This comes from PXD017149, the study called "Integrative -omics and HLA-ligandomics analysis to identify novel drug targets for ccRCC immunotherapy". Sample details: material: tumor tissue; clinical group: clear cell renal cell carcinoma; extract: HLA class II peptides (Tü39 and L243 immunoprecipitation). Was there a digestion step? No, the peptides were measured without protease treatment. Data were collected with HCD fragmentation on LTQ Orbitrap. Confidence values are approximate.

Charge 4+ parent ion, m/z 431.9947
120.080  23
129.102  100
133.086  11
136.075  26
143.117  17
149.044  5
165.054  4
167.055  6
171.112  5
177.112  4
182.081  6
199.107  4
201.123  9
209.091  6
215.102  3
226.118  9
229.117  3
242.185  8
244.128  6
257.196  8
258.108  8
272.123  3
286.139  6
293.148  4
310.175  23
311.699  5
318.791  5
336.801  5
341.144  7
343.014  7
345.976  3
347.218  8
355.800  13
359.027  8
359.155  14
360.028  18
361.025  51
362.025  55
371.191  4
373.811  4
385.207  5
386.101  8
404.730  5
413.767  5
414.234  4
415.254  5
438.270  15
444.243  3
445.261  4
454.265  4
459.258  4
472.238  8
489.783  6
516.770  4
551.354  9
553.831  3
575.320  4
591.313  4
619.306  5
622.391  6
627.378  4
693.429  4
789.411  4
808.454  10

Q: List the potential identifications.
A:
  DKDLFKAVDAALKKY - very high

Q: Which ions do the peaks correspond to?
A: 120.080 -> F immonium, 136.075 -> Y immonium, 182.081 -> y(1), 226.118 -> b(2)-H2O, 244.128 -> b(2), 258.108 -> int DAA, 286.139 -> int AVD, 293.148 -> y(2)-NH3, 310.175 -> y(2), 311.699 -> y(5) 2+, 341.144 -> b(3)-H2O, 347.218 -> y(6) 2+, 359.155 -> b(3), 371.191 -> int DAAL, 404.730 -> y(7) 2+, 414.234 -> int KAVD, 438.270 -> y(3), 444.243 -> a(4), 445.261 -> y(8)-H2O 2+, 454.265 -> y(8) 2+, 459.258 -> b(8) 2+, 472.238 -> b(4), 489.783 -> y(9) 2+, 516.770 -> b(9) 2+, 551.354 -> y(4), 553.831 -> y(10) 2+, 591.313 -> a(5), 619.306 -> b(5), 622.391 -> y(5), 693.429 -> y(6), 808.454 -> y(7)